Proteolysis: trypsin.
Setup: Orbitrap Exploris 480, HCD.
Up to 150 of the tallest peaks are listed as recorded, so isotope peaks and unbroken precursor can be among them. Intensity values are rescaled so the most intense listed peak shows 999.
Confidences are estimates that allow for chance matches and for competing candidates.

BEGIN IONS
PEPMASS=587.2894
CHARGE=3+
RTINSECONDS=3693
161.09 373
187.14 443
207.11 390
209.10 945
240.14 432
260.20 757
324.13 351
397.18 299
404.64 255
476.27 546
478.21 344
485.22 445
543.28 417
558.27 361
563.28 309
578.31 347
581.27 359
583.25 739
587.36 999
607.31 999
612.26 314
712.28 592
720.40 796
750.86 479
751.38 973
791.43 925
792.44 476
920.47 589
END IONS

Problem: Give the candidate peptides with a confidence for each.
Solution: STAHADEKEALMSELK
Assignment confidence: 0.99

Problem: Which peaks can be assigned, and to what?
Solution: 607.31 y5, 209.10 internal-AH, 791.43 y7, 720.40 y6, 260.20 y2, 583.25 b6, 712.28 b7, 920.47 y8, 476.27 y4, 750.86 y13 2+, 792.44 y7 isotope, 485.22 b9 2+, 161.09 a2, 324.13 internal-HAD, 397.18 b4

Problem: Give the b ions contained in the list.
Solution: b4, b6, b7 and b9.

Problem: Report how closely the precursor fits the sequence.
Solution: +0.3 ppm, based on a calculated m/z of 587.2892.